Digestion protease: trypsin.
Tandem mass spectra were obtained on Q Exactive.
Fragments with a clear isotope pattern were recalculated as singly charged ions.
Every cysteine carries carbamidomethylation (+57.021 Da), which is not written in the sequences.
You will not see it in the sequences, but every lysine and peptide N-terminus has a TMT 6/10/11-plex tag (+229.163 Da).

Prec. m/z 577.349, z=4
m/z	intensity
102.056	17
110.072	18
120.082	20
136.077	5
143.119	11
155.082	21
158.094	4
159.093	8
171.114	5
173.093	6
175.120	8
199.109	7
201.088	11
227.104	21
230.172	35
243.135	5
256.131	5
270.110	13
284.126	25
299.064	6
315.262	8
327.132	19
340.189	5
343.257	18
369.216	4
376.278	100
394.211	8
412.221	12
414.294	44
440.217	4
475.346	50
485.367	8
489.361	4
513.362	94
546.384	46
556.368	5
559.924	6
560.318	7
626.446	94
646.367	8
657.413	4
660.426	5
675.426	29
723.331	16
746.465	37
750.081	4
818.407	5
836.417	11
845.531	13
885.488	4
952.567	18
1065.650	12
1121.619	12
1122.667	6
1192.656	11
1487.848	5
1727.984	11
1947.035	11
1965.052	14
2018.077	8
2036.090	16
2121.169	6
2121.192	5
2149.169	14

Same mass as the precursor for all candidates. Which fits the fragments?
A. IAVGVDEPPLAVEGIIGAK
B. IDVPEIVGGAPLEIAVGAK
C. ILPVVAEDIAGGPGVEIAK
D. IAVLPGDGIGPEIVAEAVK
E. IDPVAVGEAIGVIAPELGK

Final answer: D, IAVLPGDGIGPEIVAEAVK. Count the b and y ions that match: 4 for A, 2 for B, 3 for C, 13 for D and 4 for E.

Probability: 99%
What each peak is:
| m/z | ion |
|---|---|
| 376.278 | y1 +K |
| 475.346 | y2 +V |
| 546.384 | y3 +A |
| 675.426 | y4 +E |
| 746.465 | y5 +A |
| 845.531 | y6 +V |
| 343.257 | b1 +I |
| 414.294 | b2 +A |
| 513.362 | b3 +V |
| 626.446 | b4 +L |
| 952.567 | b8 |
| 1065.650 | b9 +I |
| 1122.667 | b10 +G |
| 657.413 | y4-H2O |
| 315.262 | a1 |
| 485.367 | a3 |
| 143.119 | int AV-CO |
| 155.082 | int PG |
| 171.114 | int AV |
| 173.093 | int AE-CO |
| 199.109 | int PE-CO |
| 201.088 | int AE |
| 227.104 | int PE |
| 243.135 | int EI |
| 270.110 | int PGD |
| 284.126 | int GPE |
| 327.132 | int PGDG |
| 340.189 | int PEI |
| 440.217 | int PGDGI |
| 102.056 | imm(E) |
| 230.172 | whole tag |